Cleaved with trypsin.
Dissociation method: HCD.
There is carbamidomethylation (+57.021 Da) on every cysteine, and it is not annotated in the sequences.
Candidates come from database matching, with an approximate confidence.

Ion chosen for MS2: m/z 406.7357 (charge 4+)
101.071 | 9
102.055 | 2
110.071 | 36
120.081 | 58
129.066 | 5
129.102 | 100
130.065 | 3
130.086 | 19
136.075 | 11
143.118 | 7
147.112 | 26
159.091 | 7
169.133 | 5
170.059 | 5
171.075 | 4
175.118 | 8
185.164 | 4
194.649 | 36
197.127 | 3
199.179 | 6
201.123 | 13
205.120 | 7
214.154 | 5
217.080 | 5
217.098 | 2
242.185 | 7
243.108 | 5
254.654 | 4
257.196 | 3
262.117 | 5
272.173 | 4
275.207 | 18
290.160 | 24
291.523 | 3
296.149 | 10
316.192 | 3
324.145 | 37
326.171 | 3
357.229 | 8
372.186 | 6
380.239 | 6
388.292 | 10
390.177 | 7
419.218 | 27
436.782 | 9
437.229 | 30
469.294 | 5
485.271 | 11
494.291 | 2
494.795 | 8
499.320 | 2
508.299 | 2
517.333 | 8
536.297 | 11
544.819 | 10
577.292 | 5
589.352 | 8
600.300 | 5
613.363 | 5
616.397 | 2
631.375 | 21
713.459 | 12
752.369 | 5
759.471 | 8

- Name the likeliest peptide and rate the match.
  * HWLVTDIKGADLKK (0.99)

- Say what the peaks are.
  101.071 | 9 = int GA-CO
102.055 | 2 = ?
110.071 | 36 = H immonium
120.081 | 58 = ?
129.066 | 5 = int GA
129.102 | 100 = y1-H2O
130.065 | 3 = ?
130.086 | 19 = y1-NH3
136.075 | 11 = ?
143.118 | 7 = ?
147.112 | 26 = y1
159.091 | 7 = W immonium
169.133 | 5 = ?
170.059 | 5 = ?
171.075 | 4 = ?
175.118 | 8 = ?
185.164 | 4 = ?
194.649 | 36 = y3 2+
197.127 | 3 = ?
199.179 | 6 = ?
201.123 | 13 = int VT
205.120 | 7 = ?
214.154 | 5 = ?
217.080 | 5 = int TD
217.098 | 2 = ?
242.185 | 7 = int IK
243.108 | 5 = ?
254.654 | 4 = ?
257.196 | 3 = y2-H2O
262.117 | 5 = ?
272.173 | 4 = ?
275.207 | 18 = y2
290.160 | 24 = ?
291.523 | 3 = y8 3+
296.149 | 10 = a2
316.192 | 3 = y6 2+
324.145 | 37 = b2
326.171 | 3 = ?
357.229 | 8 = ?
372.186 | 6 = int KGAD
380.239 | 6 = y7 2+
388.292 | 10 = y3
390.177 | 7 = ?
419.218 | 27 = b3-H2O
436.782 | 9 = y8 2+
437.229 | 30 = b3
469.294 | 5 = ?
485.271 | 11 = ?
494.291 | 2 = y9 2+
494.795 | 8 = ?
499.320 | 2 = ?
508.299 | 2 = a4
517.333 | 8 = ?
536.297 | 11 = b4
544.819 | 10 = y10 2+
577.292 | 5 = ?
589.352 | 8 = ?
600.300 | 5 = ?
613.363 | 5 = y6-H2O
616.397 | 2 = ?
631.375 | 21 = y6
713.459 | 12 = ?
752.369 | 5 = b6
759.471 | 8 = y7

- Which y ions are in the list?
  y1, y2, y3, y6, y7, y8, y9 and y10.

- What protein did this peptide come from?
  Phosphatidylethanolamine-binding protein 4 (PEBP4, Q96S96), residues 112 to 125.

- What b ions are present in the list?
  b2, b3, b4 and b6.